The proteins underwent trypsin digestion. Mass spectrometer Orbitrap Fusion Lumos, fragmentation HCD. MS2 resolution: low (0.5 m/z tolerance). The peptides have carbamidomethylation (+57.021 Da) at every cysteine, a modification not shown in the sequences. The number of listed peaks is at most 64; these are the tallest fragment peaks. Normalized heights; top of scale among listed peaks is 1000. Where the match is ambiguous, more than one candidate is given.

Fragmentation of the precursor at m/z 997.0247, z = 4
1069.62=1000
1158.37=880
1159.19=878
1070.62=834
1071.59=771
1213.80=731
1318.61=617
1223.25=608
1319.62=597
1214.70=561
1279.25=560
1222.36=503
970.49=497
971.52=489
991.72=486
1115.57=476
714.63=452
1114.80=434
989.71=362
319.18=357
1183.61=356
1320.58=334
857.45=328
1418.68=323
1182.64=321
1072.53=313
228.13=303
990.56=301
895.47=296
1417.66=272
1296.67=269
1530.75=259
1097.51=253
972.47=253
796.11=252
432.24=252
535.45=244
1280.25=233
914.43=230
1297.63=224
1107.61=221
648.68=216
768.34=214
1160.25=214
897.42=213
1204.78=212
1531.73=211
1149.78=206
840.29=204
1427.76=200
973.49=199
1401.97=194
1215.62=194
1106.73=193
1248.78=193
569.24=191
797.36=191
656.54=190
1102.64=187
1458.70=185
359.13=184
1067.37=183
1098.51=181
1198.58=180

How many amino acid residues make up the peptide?
36 residues long.

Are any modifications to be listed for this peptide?
Yes, it bears oxidation on M13.

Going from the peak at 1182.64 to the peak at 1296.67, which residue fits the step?
The spacing comes out at 114.03. That corresponds to asparagine (N), residue mass 114.04.

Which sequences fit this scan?
KLDVLSNSLVINM[Oxidation]VQSSYSTCVLVSEENKDAIITAK
Match confidence: very likely

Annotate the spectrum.
319.18 is y(3) | 432.24 is y(4) | 973.49 is y(9) | 1102.64 is y(10) | 1318.61 is y(12) | 1417.66 is y(13) | 1530.75 is y(14) | 895.47 is y(16)(2+) | 989.71 is y(18)(2+) | 714.63 is y(19)(3+) | 1114.80 is y(20)(2+) | 1158.37 is y(21)(2+) | 1222.36 is y(22)(2+) | 897.42 is y(24)(3+) | 1401.97 is y(25)(2+) | 1458.70 is y(26)(2+) | 1248.78 is y(34)(3+) | 569.24 is b(5) | 857.45 is b(8) | 970.49 is b(9) | 1069.62 is b(10) | 535.45 is b(10)(2+) | 1182.64 is b(11) | 1296.67 is b(12) | 1223.25 is b(33)(3+) | 1070.62 is b(10)+i | 1297.63 is b(12)+i | 1319.62 is y(12)+i | 1531.73 is y(14)+i

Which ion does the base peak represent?
Assignment for m/z 1069.62: b(10), i.e. the first 10 residues (KLDVLSNSLV), charge 1+.